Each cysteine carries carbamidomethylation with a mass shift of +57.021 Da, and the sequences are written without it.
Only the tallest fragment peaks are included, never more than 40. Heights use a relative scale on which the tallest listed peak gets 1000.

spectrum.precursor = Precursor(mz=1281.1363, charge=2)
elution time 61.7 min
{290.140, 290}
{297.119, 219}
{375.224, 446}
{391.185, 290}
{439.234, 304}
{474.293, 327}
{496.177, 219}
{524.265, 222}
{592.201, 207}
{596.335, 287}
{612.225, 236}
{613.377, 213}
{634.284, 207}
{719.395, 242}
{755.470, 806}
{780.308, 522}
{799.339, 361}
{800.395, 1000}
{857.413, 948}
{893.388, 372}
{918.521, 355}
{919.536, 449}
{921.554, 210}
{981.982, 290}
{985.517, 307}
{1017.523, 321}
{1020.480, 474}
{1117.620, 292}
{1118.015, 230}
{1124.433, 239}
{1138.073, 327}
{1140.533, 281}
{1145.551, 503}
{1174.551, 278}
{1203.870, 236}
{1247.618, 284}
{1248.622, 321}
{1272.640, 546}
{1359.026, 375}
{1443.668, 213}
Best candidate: unknown

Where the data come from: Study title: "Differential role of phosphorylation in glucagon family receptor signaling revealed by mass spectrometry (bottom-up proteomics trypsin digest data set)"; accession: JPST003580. The sample under study is from Homo sapiens. Conditions of this sample: strain: FreeStyle 293-F; material: cells; treatment: biotinylated GCGR agonist; dose: 1 µM; time: 10 min. The digestion used trypsin.